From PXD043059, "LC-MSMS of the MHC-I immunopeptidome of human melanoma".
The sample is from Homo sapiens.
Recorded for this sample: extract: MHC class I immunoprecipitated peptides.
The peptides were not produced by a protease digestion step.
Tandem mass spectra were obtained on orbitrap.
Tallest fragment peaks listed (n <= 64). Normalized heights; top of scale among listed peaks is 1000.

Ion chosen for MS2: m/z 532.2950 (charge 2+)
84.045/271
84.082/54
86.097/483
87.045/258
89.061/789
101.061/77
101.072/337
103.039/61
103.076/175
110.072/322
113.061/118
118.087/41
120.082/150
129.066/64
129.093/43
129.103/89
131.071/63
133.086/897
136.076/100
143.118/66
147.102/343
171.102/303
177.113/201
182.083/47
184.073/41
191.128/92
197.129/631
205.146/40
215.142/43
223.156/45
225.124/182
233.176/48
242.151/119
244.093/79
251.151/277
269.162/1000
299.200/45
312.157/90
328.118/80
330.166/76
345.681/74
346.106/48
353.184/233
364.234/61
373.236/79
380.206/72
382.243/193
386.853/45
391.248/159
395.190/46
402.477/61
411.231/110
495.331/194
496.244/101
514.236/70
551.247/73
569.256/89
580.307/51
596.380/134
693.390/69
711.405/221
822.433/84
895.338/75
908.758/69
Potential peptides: {"(pyro)-QLQDTLIHL": "high, 99%"}
Modifications: cyclisation to pyroglutamate on the N-terminus; Formula: C48H78N12O15; Mass error: +4.2 ppm; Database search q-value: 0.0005; Protein: mRNA-decapping enzyme 1A (DCP1A, Q9NPI6); Location: 546-554; Species: Homo sapiens
Ions assigned:
- 84.045: a1
- 86.097: imm(L/I)
- 101.072: imm(Q)
- 110.072: imm(H)
- 197.129: a2
- 215.142: internal TL
- 225.124: b2
- 242.151: internal LQ
- 244.093: internal QD
- 251.151: y2-H2O
- 269.162: y2
- 312.157: internal DTL-H2O
- 330.166: internal DTL
- 353.184: b3
- 364.234: y3-H2O
- 382.243: y3
- 411.231: y7-H2O++
- 495.331: y4
- 551.247: b5-H2O
- 569.256: b5
- 596.380: y5
- 693.390: y6-H2O
- 711.405: y6
- 822.433: y7-NH3